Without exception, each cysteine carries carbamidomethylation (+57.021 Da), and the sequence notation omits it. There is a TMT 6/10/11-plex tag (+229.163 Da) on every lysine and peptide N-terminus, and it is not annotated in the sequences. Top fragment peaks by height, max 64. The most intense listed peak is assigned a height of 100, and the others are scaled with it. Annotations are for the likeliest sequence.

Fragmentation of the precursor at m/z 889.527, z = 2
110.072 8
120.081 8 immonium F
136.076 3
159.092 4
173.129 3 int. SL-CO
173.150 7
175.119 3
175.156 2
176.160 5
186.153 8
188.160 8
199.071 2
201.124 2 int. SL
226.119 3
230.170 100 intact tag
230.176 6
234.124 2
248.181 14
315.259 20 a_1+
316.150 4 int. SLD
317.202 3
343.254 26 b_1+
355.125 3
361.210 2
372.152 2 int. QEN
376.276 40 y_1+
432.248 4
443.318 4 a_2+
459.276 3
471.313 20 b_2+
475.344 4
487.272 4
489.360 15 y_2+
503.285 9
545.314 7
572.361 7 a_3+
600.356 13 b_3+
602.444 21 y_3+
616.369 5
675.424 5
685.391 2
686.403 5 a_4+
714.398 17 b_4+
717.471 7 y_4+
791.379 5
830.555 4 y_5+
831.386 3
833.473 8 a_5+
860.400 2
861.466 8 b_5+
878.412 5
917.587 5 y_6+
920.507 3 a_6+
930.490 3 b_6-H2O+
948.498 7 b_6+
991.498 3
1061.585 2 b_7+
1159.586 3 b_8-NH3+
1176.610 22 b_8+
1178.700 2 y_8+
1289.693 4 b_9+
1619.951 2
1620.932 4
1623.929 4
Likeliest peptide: LQENFSLDLLK (prob. 0.99)
Mods: only the fixed ones | Elemental formula: C76[13C]8H138N16[15N]2O23 | Intensity explained: 71% | Measured neutral mass: 1777.039 Da | Residues the ladder does not order: none
Further peaks fit a co-eluting peptide: SLDMDSIIAEVK (2+), giving y_2+ 475.344, b_3+ 545.314, y_4+ 675.424, b_5+ 791.379, b_6+ 878.412, b_7+ 991.498

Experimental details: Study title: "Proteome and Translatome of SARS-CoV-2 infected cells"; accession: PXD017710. Sample organism: Homo sapiens. Recorded for this sample: run type: fraction series; material: cells; fraction: 6. Proteins were subjected to digestion with trypsin. Tandem mass spectra were obtained on Q Exactive HF by means of HCD fragmentation.